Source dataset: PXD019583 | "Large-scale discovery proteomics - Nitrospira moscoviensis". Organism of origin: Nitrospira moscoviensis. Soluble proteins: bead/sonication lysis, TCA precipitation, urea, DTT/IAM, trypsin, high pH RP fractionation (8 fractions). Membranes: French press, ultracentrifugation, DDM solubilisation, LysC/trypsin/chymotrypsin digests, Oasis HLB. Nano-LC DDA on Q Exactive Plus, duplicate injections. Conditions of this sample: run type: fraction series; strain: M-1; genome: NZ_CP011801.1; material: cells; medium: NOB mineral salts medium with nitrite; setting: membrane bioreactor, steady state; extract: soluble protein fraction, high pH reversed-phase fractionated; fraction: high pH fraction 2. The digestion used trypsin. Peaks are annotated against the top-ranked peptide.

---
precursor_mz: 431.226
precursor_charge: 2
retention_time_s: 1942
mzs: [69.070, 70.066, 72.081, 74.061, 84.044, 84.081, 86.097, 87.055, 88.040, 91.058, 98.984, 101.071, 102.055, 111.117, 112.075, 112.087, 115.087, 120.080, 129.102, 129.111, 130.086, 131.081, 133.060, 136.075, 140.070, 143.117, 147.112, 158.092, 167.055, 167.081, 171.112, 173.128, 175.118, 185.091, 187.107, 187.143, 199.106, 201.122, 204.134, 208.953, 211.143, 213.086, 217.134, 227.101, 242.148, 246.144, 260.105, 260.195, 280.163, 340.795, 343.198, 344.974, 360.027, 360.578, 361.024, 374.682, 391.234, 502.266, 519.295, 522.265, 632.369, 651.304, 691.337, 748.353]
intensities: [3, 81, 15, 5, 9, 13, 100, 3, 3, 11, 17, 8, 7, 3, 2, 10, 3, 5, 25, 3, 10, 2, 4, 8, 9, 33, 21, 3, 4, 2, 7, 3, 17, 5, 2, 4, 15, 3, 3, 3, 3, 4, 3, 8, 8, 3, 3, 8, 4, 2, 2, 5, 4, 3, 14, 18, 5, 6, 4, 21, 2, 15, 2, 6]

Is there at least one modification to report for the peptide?
No reportable modification.

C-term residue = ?
The residue is arginine (R).

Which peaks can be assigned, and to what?
175.118,y1 +R
522.265,y4 +FAE
651.304,y5 +E
748.353,y6 +P
374.682,y6 2+
211.143,b2 +IP
158.092,y1-NH3
199.106,int PE-CO
227.101,int PE
70.066,Imm-P
84.044,Imm-E-H2O
86.097,Imm-L/I
102.055,Imm-E
112.087,Imm-R-NH3
120.080,Imm-F

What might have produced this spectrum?
IPEFAER (95%)